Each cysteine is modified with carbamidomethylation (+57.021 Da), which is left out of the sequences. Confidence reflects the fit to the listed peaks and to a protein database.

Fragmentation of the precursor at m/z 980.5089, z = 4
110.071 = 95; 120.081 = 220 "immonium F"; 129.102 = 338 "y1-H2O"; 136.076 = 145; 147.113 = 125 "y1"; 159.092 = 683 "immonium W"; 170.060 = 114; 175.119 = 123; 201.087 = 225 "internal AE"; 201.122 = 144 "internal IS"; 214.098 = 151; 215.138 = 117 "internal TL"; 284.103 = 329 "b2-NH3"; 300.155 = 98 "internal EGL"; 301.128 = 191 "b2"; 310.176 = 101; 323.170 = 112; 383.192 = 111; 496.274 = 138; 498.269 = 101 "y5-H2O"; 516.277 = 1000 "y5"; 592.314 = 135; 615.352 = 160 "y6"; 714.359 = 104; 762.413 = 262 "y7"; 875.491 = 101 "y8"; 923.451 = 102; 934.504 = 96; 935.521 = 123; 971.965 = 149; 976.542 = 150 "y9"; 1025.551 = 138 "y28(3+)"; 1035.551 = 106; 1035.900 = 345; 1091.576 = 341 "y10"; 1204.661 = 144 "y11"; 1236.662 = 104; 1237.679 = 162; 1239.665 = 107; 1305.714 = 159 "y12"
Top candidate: WNTDNTLGTEISWENKLAEGLKLTLDTIFVPNTGK
Certainty: 90%
Modifications: none | Elemental formula: C176H276N44O57 | Precursor mass error: +0.4 ppm | Species: Mus musculus | Neutral mass: 3918.006 Da | Order not shown by the fragments: W1-N2, T3-L7, G8-L23, P31-G34

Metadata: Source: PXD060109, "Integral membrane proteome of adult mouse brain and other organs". Biological source: Mus musculus. The sample: genotype: wild type; material: lung; extract: integral membrane fraction (carbonate-extracted); time: adult. The peptides come from proteins digested with trypsin.